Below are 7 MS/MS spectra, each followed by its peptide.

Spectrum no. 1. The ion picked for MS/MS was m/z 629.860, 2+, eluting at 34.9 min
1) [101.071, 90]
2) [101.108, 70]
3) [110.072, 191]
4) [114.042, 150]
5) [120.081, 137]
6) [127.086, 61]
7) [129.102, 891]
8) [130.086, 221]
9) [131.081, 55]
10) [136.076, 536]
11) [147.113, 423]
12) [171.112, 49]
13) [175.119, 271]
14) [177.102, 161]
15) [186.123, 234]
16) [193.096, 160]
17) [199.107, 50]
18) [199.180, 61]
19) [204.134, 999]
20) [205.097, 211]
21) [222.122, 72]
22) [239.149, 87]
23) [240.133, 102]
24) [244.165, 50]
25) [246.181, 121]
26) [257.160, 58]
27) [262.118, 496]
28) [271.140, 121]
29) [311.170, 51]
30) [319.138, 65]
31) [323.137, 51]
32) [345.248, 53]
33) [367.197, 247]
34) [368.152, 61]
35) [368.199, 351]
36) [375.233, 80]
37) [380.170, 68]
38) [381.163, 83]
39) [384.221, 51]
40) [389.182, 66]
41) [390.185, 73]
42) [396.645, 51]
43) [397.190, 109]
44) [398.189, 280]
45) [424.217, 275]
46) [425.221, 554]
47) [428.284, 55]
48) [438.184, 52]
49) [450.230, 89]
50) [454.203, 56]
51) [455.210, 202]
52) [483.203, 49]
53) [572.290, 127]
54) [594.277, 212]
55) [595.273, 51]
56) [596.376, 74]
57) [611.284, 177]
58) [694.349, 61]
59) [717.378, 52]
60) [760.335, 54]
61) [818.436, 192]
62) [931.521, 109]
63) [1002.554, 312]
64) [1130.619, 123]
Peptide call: KQAITNVESIR, strong, 90%
Assigned peaks:
- 101.071: Imm-Q
- 101.108: a1+
- 175.119: y1+
- 239.149: b2-H2O+
- 240.133: b2-NH3+
- 257.160: b2+
- 311.170: b3-NH3+
- 375.233: y3+
- 717.378: y6+
- 818.436: y7+
- 931.521: y8+
- 1002.554: y9+
- 1130.619: y10+

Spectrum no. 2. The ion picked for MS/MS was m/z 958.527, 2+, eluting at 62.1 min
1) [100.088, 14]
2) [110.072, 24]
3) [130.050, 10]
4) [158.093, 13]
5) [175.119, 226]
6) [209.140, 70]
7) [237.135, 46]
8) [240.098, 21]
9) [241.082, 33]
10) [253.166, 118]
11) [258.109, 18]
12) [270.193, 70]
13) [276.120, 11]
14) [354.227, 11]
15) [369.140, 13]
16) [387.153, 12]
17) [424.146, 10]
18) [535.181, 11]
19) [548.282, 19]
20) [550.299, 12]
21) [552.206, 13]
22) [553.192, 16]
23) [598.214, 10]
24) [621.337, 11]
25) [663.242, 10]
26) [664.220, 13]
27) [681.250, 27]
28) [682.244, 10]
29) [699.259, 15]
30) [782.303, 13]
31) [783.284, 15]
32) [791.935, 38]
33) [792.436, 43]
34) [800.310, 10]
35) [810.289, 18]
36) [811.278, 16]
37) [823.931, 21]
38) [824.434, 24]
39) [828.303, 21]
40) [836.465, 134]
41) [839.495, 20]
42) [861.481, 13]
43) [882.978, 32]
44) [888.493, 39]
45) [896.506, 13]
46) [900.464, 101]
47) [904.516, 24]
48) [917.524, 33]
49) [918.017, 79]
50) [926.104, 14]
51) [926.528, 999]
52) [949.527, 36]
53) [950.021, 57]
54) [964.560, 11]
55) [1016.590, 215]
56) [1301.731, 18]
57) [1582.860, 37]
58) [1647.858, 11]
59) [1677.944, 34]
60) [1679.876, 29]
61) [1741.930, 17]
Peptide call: LRPM[Oxidation]TGLDKPVAAFLDR, strong, 90%
Assigned peaks:
- 158.093: y1-NH3+
- 175.119: y1+
- 253.166: b2-NH3+
- 270.193: b2+
- 550.299: y4+
- 621.337: y5+
- 791.935: y15-CH4SO++
- 792.436: y15-CH4SO++ isotope
- 823.931: y15++
- 824.434: y15++ isotope
- 836.465: b8-CH4SO+
- 888.493: y8+
- 900.464: b8+
- 926.528: p-CH4SO++
- 949.527: p-H2O++
- 950.021: p-NH3++
- 964.560: b9-CH4SO+
- 1016.590: y9+
- 1301.731: y12+
- 1582.860: y15-CH4SO+
- 1677.944: b16-CH4SO+
- 1741.930: b16+

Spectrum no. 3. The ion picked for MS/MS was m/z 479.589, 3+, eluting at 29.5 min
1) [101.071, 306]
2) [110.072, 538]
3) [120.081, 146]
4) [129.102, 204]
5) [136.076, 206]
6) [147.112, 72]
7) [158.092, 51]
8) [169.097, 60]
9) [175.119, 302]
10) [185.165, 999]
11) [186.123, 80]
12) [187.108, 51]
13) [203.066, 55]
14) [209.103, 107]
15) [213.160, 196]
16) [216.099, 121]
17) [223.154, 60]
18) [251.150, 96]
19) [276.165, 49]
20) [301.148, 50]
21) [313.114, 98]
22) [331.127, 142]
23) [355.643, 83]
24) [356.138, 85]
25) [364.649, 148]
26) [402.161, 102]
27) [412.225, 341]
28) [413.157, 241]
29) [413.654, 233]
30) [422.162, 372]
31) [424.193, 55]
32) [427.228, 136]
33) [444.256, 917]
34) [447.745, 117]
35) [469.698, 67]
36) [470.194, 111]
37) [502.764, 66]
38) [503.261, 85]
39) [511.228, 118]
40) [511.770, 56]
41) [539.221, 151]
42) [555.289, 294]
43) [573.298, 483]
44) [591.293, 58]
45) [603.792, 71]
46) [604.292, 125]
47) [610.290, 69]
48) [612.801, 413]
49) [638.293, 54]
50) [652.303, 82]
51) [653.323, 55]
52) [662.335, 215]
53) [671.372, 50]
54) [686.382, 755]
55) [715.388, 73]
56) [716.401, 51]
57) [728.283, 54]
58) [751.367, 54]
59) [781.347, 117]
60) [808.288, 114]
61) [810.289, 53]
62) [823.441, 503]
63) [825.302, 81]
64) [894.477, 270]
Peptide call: IVDSQAHLEPATR, very strong, 99%
Assigned peaks:
- 101.071: Imm-Q
- 110.072: Imm-H
- 158.092: y1-NH3+
- 169.097: internal PA
- 175.119: y1+
- 185.165: a2+
- 203.066: internal DS
- 209.103: internal AH
- 213.160: b2+
- 216.099: internal SQ
- 223.154: internal HL-CO
- 251.150: internal HL
- 276.165: y2+
- 313.114: internal DSQ-H2O
- 331.127: internal DSQ
- 402.161: internal DSQA
- 412.225: y7++
- 424.193: internal SQAH
- 427.228: y4-NH3+
- 444.256: y4+
- 447.745: y8++
- 502.764: y9-H2O++
- 503.261: y9-NH3++
- 511.770: y9++
- 555.289: y10++
- 573.298: y5+
- 603.792: y11-H2O++
- 604.292: y11-NH3++
- 612.801: y11++
- 662.335: y12++
- 686.382: y6+
- 751.367: b7+
- 823.441: y7+
- 894.477: y8+

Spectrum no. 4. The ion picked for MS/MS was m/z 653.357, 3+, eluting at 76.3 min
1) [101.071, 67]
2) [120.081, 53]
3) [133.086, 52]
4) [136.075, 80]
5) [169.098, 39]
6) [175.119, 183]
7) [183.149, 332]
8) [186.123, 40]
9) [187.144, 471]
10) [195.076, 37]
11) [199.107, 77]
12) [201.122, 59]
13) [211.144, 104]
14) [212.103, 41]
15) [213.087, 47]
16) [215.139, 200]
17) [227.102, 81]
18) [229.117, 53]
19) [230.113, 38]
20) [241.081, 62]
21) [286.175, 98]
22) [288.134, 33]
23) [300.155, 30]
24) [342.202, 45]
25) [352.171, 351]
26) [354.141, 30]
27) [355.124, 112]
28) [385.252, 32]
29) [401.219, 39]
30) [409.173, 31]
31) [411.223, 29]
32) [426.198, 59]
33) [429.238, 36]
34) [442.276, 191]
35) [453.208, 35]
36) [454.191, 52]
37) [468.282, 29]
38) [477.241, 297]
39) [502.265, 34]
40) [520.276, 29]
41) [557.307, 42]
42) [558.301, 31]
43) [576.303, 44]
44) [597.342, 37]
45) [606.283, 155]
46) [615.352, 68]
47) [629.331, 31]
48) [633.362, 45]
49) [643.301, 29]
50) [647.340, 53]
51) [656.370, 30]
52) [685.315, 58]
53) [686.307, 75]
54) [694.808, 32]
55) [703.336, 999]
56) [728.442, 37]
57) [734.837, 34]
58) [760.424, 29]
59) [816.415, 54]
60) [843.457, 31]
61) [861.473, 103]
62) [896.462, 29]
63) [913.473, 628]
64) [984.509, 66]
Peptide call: TIAFSLLDLAPIPEGSSAR, very strong, 99%
Assigned peaks:
- 120.081: Imm-F
- 169.098: internal AP
- 175.119: y1+
- 183.149: internal PI-CO
- 187.144: a2+
- 199.107: internal PE-CO
- 201.122: internal SL
- 211.144: internal PI
- 215.139: b2+
- 227.102: internal PE
- 229.117: internal LD
- 286.175: b3+
- 300.155: internal DLA
- 342.202: internal LLD
- 352.171: y7++
- 477.241: y5+
- 502.265: b5-H2O+
- 520.276: b5+
- 558.301: y16+++
- 606.283: y6+
- 615.352: b6-H2O+
- 633.362: b6+
- 686.307: y7-NH3+
- 703.336: y7+
- 816.415: y8+
- 843.457: b8-H2O+
- 861.473: b8+
- 913.473: y9+
- 984.509: y10+

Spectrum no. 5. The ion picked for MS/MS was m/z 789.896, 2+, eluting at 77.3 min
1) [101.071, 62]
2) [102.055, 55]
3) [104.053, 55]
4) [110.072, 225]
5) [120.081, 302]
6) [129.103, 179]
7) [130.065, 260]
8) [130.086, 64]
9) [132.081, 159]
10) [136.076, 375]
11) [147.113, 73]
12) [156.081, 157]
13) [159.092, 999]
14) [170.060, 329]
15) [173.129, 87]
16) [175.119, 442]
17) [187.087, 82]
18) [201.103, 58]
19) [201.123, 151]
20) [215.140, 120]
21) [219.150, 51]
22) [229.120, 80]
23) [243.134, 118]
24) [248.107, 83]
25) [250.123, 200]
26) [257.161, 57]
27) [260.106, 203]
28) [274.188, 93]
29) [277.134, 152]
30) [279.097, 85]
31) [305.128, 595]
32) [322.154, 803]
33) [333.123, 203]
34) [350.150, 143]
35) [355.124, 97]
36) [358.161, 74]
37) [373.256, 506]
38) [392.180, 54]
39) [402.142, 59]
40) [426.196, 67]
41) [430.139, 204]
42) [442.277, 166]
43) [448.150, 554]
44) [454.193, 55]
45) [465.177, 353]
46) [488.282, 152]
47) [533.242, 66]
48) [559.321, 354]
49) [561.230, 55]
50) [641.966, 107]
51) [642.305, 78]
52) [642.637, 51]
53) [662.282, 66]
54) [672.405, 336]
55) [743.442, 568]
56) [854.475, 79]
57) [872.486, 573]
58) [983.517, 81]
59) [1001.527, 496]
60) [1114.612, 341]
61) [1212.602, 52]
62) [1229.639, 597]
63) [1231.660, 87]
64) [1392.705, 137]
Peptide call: WYDLEEALADVVR, very strong, 99%
Assigned peaks:
- 102.055: Imm-E
- 136.076: Imm-Y
- 159.092: Imm-W
- 175.119: y1+
- 201.123: internal DL-CO
- 215.140: internal LE-CO
- 229.120: internal DL
- 243.134: internal LE
- 257.161: y2-NH3+
- 274.188: y2+
- 279.097: internal YD
- 322.154: a2+
- 350.150: b2+
- 358.161: internal DLE
- 373.256: y3+
- 392.180: internal YDL
- 465.177: b3+
- 488.282: y4+
- 559.321: y5+
- 672.405: y6+
- 743.442: y7+
- 854.475: y8-H2O+
- 872.486: y8+
- 983.517: y9-H2O+
- 1001.527: y9+
- 1114.612: y10+
- 1212.602: y11-NH3+
- 1229.639: y11+
- 1392.705: y12+

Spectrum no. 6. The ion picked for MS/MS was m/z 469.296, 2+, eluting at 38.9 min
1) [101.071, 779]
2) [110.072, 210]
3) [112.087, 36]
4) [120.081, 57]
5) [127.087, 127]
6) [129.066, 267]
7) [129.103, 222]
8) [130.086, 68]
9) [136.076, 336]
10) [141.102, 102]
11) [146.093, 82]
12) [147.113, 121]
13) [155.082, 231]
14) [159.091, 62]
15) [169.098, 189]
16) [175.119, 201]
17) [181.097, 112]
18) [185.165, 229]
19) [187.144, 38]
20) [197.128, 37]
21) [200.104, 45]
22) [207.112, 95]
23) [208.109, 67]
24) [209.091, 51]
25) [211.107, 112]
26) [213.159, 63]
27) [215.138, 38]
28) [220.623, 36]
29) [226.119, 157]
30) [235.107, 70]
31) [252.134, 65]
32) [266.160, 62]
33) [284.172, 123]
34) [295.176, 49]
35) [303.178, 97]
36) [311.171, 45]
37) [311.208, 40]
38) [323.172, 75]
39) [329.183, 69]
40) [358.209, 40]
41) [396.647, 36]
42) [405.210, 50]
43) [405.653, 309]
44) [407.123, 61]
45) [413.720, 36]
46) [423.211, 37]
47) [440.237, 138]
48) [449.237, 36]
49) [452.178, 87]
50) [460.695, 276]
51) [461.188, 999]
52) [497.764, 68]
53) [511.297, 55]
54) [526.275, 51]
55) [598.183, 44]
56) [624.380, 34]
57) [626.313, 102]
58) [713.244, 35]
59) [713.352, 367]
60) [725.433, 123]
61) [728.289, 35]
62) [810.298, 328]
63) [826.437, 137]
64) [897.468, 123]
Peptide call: VLTINIHK, strong, 90%
Assigned peaks:
- 110.072: Imm-H
- 129.103: y1-H2O+
- 130.086: y1-NH3+
- 147.113: y1+
- 185.165: a2+
- 213.159: b2+
- 266.160: y2-H2O+
- 284.172: y2+
- 511.297: y4+
- 624.380: y5+
- 725.433: y6+

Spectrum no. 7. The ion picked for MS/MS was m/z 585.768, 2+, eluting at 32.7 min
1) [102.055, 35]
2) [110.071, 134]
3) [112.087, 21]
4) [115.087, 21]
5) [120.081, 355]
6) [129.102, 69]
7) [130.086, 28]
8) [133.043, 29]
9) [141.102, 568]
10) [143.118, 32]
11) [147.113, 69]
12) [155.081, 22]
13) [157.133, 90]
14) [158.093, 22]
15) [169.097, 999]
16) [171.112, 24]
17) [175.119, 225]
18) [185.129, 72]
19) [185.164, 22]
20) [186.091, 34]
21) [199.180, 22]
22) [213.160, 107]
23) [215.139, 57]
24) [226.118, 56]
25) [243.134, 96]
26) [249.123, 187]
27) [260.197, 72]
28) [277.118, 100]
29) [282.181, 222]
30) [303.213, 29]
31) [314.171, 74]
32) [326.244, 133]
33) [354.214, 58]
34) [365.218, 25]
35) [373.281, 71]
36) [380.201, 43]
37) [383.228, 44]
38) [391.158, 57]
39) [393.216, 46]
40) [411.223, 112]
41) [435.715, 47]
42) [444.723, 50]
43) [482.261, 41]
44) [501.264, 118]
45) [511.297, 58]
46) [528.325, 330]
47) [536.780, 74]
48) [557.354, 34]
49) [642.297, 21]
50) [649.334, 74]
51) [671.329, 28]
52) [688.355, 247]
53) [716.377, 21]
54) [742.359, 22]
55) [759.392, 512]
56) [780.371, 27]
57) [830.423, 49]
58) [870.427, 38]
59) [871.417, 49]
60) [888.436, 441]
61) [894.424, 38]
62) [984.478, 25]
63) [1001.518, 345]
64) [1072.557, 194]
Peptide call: FENMGAQM[Oxidation]VK, strong, 90%
Assigned peaks:
- 102.055: Imm-E
- 120.081: Imm-F
- 129.102: y1-H2O+
- 130.086: y1-NH3+
- 147.113: y1+
- 249.123: a2+
- 277.118: b2+
- 391.158: b3+
- 393.216: y3+
- 649.334: y6+
- 716.377: y7-CH4SO+
- 780.371: y7+
- 830.423: y8-CH4SO+
- 894.424: y8+

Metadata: Digestion enzyme: trypsin. Which instrument and fragmentation? Q Exactive HF and HCD.